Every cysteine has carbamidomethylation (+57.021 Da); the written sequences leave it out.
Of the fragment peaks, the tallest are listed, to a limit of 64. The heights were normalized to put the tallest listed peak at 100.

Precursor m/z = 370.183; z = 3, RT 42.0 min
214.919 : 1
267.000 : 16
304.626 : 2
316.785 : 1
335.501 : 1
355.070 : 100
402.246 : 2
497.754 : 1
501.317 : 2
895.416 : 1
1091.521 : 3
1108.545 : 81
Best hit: NVLQDVNLR + a calcium ion in place of two protons (+37.947 Da) (site open) (low)
Peaks accounted for:
214.919 : 1 [?]
267.000 : 16 [?]
304.626 : 2 [?]
316.785 : 1 [?]
335.501 : 1 [?]
355.070 : 100 [?]
402.246 : 2 [y3]
497.754 : 1 [y8^2+]
501.317 : 2 [y4]
895.416 : 1 [y7]
1091.521 : 3 [?]
1108.545 : 81 [p]

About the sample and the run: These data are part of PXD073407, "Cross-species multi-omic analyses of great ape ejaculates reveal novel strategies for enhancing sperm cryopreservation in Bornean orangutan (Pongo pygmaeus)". Organisms in this study: Pan troglodytes and Pongo pygmaeus. Conditions of this sample: material: seminal plasma. For digestion, trypsin was used. The mass spectrometer used for acquisition was Orbitrap Fusion.